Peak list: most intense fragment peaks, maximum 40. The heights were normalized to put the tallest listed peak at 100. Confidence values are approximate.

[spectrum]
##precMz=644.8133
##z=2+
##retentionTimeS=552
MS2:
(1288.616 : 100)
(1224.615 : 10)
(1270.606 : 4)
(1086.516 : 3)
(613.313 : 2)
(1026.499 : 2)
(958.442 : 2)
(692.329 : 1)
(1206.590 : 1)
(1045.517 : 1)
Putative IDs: {"TTKM(ox)VDSKHPE": "probable"}
Calculated monoisotopic mass: 1287.6129 Da
Error: -0.7 ppm
Bond coverage: 3 of 10
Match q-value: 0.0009
Species: Caenorhabditis elegans
Observed mass: 1287.612 Da
Order not shown by the fragments: M4-D6, S7-E11
Marked peaks: 1288.616 is precursor, 1086.516 is y9, 1026.499 is b9-H2O, 958.442 is y8, 692.329 is b6

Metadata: This one is from Caenorhabditis elegans. The study tests whether the C. elegans METTL13 ortholog METL-13 methylates elongation factor EEF-1A at the N-terminal G2 and at K55, as the human enzyme does. EEF-1A was enriched from wild-type and metl-13(tm6870) mutant worm extracts, and its methylation was measured by LC-MS/MS. Digestion of the proteins employed Glu-C.